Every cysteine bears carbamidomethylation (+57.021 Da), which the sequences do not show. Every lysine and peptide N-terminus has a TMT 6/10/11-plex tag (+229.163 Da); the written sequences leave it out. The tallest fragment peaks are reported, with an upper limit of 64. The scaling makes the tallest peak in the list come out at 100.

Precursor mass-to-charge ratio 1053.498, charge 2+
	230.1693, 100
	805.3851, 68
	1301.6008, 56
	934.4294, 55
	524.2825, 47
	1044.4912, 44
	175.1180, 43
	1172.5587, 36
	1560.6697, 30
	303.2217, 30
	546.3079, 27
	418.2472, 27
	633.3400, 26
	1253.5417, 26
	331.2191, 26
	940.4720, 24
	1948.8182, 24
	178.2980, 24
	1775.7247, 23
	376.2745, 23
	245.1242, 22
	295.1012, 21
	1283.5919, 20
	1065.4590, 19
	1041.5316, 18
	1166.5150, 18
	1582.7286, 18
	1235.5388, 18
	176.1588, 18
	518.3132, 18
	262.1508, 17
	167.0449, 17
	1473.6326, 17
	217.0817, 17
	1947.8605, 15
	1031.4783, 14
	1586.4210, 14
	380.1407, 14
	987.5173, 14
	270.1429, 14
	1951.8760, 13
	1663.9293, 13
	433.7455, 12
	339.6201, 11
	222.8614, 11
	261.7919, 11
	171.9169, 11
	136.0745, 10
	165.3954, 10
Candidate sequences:
1. TSQSGDEMTSLSEYVSR [confident, 99%]
PTMs: only the fixed ones; Chemical formula: C83[13C]4H141N22[15N]O35S; Calculated monoisotopic mass: 2104.9786 Da; Cleavages seen: 12 of 16; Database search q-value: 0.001; Measured neutral mass: 2104.981 Da; Order not shown by the fragments: G5-D6, L11-E13, Y14-V15
Peak labels: y1 175.1180 | y2 262.1508 | y4 524.2825 | y8 940.4720 | y9 1041.5316 | y10 1172.5587 | y11 1301.6008 | y13 1473.6326 | y14 1560.6697 | b1 331.2191 | b2 418.2472 | b3 546.3079 | b4 633.3400 | b6 805.3851 | b7 934.4294 | b8 1065.4590 | b9 1166.5150 | b10 1253.5417 | b13 1582.7286 | y2-17 245.1242 | y11-18 1283.5919 | b10-18 1235.5388 | a1 303.2217 | a3 518.3132 | precursor-18^2 1044.4912 | int. SE 217.0817 | Imm-Y 136.0745 | cleaved tag 230.1693

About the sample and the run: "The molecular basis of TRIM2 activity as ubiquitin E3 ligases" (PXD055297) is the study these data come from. The study's record names Homo sapiens and Mus musculus. Recorded for this sample: method: TMT isobaric labelling, high pH reversed-phase fractionation, nanoLC-MS/MS DDA; fraction: fraction 7. Digestion enzyme: trypsin. For these spectra the fragmentation method was HCD.